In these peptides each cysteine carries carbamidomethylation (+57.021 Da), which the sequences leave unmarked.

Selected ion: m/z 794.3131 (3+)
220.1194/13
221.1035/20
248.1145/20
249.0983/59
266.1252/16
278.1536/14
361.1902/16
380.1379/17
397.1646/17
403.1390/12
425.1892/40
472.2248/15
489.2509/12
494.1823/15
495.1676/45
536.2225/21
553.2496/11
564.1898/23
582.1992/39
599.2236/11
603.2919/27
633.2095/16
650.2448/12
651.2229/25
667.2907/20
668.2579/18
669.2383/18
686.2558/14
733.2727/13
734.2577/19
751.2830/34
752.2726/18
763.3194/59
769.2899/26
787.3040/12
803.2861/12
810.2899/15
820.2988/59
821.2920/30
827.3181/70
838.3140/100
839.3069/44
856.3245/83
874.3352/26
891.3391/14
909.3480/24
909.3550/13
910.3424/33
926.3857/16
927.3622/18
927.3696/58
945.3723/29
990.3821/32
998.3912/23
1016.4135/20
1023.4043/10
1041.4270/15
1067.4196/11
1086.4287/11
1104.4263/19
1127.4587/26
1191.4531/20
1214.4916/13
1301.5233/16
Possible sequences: {"QHMDSSTSAASSSNYCNQM[Oxidation]MK": "55%", "QHMDSSTSAASSSNYCNQMM[Oxidation]K": "45%"}
The peaks do not settle the modification site.
From protein: Ribonuclease pancreatic (RNASE1, P61823)
Assigned peaks under the best match:
220.1194/13 ?
221.1035/20 ?
248.1145/20 b2-H2O
249.0983/59 b2-NH3
266.1252/16 b2
278.1536/14 y2
361.1902/16 y3-CH4SO
380.1379/17 b3-NH3
397.1646/17 b3
403.1390/12 int. CNQ
425.1892/40 y3
472.2248/15 ?
489.2509/12 y4-CH4SO
494.1823/15 b4-H2O
495.1676/45 b4-NH3
536.2225/21 y4-NH3
553.2496/11 y4
564.1898/23 ?
582.1992/39 b5-NH3
599.2236/11 b5
603.2919/27 y5-CH4SO
633.2095/16 ?
650.2448/12 ?
651.2229/25 ?
667.2907/20 y5
668.2579/18 ?
669.2383/18 ?
686.2558/14 b6
733.2727/13 ?
734.2577/19 ?
751.2830/34 ?
752.2726/18 ?
763.3194/59 y6-CH4SO
769.2899/26 b7-H2O
787.3040/12 b7
803.2861/12 ?
810.2899/15 y6-NH3
820.2988/59 ?
821.2920/30 ?
827.3181/70 y6
838.3140/100 ?
839.3069/44 ?
856.3245/83 b8-H2O
874.3352/26 b8
891.3391/14 ?
909.3480/24 ?
909.3550/13 ?
910.3424/33 ?
926.3857/16 y7-CH4SO
927.3622/18 b9-H2O
927.3696/58 ?
945.3723/29 b9
990.3821/32 y7
998.3912/23 b10-H2O
1016.4135/20 b10
1023.4043/10 ?
1041.4270/15 ?
1067.4196/11 ?
1086.4287/11 ?
1104.4263/19 y8
1127.4587/26 y9-CH4SO
1191.4531/20 y9
1214.4916/13 y10-CH4SO
1301.5233/16 y11-CH4SO

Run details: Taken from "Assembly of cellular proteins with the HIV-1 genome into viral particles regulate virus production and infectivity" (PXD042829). The sample comes from Homo sapiens. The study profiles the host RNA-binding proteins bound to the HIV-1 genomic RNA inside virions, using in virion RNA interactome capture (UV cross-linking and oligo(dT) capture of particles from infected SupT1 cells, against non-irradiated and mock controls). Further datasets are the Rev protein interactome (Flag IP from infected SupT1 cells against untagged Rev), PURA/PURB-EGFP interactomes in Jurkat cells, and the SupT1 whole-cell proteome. Conditions of this sample: strain: SupT1; material: virion RNA interactome capture eluate (oligo(dT) capture of purified viral particles). The protein sample was treated with trypsin for digestion. The instrument used was Q Exactive. The peak lists were processed by MaxQuant, which moves fragments of known charge to their 1+ m/z.